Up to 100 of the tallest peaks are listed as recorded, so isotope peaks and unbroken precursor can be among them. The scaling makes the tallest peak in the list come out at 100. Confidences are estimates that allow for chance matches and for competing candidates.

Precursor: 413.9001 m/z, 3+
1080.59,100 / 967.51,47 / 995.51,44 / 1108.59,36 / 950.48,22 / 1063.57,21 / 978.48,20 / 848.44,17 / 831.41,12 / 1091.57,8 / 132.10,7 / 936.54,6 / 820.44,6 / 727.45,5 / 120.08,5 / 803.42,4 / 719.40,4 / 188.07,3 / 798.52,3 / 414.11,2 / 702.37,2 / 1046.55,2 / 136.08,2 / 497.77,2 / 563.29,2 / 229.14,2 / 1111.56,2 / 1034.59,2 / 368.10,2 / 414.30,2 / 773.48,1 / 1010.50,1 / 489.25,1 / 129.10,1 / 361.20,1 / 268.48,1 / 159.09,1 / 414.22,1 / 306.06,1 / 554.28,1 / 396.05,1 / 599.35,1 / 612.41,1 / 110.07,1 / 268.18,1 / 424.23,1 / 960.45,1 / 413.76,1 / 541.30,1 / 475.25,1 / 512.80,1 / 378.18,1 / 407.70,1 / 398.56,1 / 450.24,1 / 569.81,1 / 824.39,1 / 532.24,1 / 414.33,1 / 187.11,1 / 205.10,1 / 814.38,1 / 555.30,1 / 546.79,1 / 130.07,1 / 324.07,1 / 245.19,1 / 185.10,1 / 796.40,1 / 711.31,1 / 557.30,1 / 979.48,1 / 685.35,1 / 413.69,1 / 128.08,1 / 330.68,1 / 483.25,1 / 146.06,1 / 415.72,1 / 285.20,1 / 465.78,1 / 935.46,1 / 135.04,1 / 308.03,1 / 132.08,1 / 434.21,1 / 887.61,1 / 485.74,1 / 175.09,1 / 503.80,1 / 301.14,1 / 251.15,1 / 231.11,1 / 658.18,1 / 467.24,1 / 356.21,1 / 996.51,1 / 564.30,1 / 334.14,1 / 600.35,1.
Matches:
#1 KRYDREFLL, 0.99
Mods: none | Molecular formula: C57H90N16O15 | Calculated monoisotopic mass: 1238.6772 Da | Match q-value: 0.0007 | Source protein: Eukaryotic translation initiation factor 4 gamma 1 (EIF4G1, Q04637) | Location: 610-618 | Organism: Homo sapiens | Neutral mass: 1238.678 Da | Residues the ladder does not order: K1-R2, Y3-D4
Explained peaks:
120.08,imm. F
132.10,y_1
136.08,imm. Y
245.19,y_2
268.18,b_2-NH3
285.20,b_2
415.72,b_6-H2O^2
489.25,b_7-H2O^2
563.29,b_4
702.37,b_5-NH3
719.40,b_5
820.44,a_6
831.41,b_6-NH3
848.44,b_6
967.51,a_7
978.48,b_7-NH3
979.48,b_7-NH3 M+1
995.51,b_7
996.51,b_7 M+1
1080.59,a_8
1091.57,b_8-NH3
1108.59,b_8

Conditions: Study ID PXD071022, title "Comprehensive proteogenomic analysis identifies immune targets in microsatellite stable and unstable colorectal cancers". organism=Homo sapiens. Recorded for this sample: material: primary tumor tissue (colon); clinical group: colorectal adenocarcinoma; extract: HLA class I peptides (W6/32 immunoprecipitation). The peptides under study were measured in the absence of a protease digestion step. Measurements were performed with Orbitrap Ascend as the instrument.